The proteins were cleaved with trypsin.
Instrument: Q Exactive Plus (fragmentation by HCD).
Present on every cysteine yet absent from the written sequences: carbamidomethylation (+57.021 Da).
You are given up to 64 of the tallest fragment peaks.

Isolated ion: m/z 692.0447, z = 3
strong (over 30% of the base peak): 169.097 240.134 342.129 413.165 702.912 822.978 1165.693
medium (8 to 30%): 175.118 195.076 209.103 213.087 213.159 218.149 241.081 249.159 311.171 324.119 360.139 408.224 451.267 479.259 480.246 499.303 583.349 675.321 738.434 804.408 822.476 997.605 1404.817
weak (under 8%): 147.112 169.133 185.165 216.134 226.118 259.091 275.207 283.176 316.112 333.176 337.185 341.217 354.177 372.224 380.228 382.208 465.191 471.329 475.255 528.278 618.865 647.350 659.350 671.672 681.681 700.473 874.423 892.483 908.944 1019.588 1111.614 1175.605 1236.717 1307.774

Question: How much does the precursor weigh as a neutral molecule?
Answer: 2073.112 Da [(m/z − 1.00728) × 3].

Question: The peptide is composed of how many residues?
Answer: It has 21 residues.

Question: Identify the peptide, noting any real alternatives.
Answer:
1. [+42.0106]-SETAPAAPAAPAPAEKTPVKK (99%)

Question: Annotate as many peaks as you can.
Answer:
m/z 147.112: y1
m/z 169.097: int(AP)
m/z 240.134: int(APA)
m/z 241.081: b2-H2O
m/z 259.091: b2
m/z 275.207: y2
m/z 311.171: int(APAA)
m/z 337.185: int(PAAP)
m/z 342.129: b3-H2O
m/z 360.139: b3
m/z 408.224: int(PAAPA)
m/z 413.165: b4-H2O
m/z 471.329: y4
m/z 479.259: int(PAAPAA)
m/z 499.303: y9^2
m/z 583.349: y11^2
m/z 618.865: y12^2
m/z 700.473: y6
m/z 702.912: y14^2
m/z 738.434: y15^2
m/z 822.476: y17^2
m/z 822.978: y17^2+i
m/z 997.605: y9
m/z 1165.693: y11
m/z 1236.717: y12
m/z 1307.774: y13
m/z 1404.817: y14

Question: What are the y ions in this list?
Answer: y1, y2, y4, y6, y9, y11, y12, y13, y14, y15 and y17.

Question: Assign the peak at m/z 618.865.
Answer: For m/z 618.865, the assignment is y12^2: the last 12 residues (APAPAEKTPVKK), charge 2+.

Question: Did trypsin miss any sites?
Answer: Count: 2. Location: after K16 and K20.